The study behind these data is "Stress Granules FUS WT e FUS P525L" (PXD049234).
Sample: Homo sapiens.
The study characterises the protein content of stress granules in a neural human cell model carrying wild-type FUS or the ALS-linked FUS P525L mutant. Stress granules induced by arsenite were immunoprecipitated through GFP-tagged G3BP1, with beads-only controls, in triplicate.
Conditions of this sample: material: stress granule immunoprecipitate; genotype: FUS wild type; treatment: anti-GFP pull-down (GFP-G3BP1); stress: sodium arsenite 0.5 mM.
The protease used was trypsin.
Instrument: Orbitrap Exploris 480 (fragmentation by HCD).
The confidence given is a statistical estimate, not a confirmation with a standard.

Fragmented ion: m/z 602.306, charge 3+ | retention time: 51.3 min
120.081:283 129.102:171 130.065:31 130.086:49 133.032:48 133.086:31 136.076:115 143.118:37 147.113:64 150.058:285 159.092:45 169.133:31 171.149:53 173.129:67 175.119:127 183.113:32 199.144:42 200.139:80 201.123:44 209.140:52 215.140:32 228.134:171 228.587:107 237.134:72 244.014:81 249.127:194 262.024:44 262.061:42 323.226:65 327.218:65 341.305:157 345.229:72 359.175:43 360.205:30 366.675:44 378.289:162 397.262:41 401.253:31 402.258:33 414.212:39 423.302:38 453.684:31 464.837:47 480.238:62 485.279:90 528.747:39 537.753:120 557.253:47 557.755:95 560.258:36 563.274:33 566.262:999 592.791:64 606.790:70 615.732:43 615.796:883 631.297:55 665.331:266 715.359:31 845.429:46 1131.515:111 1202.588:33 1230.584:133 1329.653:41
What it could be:
1. HVDAHATLNDGVVVQVM [0.99]
Modified residues: none; Calculated monoisotopic mass: 1803.8938 Da; Explained intensity: 63%; Protein: Ras GTPase-activating protein-binding protein 1 (G3BP1, Q13283); Protein positions: 79-95; Taxon: Homo sapiens; Observed mass: 1803.896 Da; Residues whose order the peaks leave open: H1-V2, D3-H5, V14-Q15
Labelled peaks: y1+ = 150.06; VV-CO internal = 171.15; VV internal = 199.14; LN-CO internal = 200.14; a2+ = 209.14; TL internal = 215.14; LN internal = 228.13; b2+ = 237.13; y2+ = 249.13; y3-H2O+ = 359.18; b7++ = 366.68; b8-H2O++ = 414.21; b9++ = 480.24; b10-H2O++ = 528.75; b10++ = 537.75; b11-H2O++ = 557.25; b11-NH3++ = 557.76; b5+ = 560.26; b11++ = 566.26; b12-H2O++ = 606.79; b12++ = 615.80; b6+ = 631.30; b13++ = 665.33; b8+ = 845.43; b11+ = 1131.52; a12+ = 1202.59; b12+ = 1230.58; b13+ = 1329.65